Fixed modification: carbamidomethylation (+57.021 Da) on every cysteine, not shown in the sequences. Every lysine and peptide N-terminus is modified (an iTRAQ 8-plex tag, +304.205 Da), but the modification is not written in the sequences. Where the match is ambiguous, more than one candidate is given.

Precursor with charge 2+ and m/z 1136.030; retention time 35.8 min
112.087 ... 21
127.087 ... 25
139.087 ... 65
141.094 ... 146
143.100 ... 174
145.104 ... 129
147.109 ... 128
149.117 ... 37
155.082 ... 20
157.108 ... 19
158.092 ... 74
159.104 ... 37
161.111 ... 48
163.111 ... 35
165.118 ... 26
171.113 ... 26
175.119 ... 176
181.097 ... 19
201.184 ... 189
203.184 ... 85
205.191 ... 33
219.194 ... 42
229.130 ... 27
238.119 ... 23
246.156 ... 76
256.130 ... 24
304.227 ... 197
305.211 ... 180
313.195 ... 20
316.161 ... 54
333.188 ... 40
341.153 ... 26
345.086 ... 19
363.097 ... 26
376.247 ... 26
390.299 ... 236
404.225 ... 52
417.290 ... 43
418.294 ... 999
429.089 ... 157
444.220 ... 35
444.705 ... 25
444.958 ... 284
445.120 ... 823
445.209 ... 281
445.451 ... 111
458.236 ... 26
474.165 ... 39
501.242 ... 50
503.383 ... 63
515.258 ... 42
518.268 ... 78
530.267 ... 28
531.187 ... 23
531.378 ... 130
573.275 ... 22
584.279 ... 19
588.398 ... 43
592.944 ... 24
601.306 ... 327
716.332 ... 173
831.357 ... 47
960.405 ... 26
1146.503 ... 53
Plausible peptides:
- LIGPTCDSVEDDM(ox)NASAR | fairly confident, 90%
PTMs: oxidation on M13; Formula: C84[13C]7H151N26[15N]O36S2; Bond coverage: 8 of 17; Protein match: E3 ubiquitin-protein ligase HERC2 (Herc2, A0A0G2JUC9); Neutral mass: 2270.045 Da; Order not fixed by the main ion series: P4-M13
Peaks accounted for:
immonium R-NH3	112.09
y1-H2O	157.11
y1-NH3	158.09
y1	175.12
y2-NH3	229.13
GPT-H2O internal	238.12
y2	246.16
GPT internal	256.13
cleaved tag	305.21
y3-NH3	316.16
y3	333.19
CDS-H2O internal	345.09
CDS internal	363.10
a1	390.30
y4	404.23
b1	418.29
PTCD internal	474.17
y5-NH3	501.24
a2	503.38
y5	518.27
b2	531.38
b3	588.40
y6-CH4SO	601.31
y7-CH4SO	716.33
y8-CH4SO	831.36
y9-CH4SO	960.41
y11-CH4SO	1146.50

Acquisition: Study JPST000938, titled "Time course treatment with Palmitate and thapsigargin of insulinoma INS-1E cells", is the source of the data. The sample is from Rattus rattus. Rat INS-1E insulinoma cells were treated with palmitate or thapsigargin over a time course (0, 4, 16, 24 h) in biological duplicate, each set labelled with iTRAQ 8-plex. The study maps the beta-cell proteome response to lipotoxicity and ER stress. Proteolysis was carried out with trypsin. Mass spectrometer LTQ Orbitrap Velos, fragmentation HCD.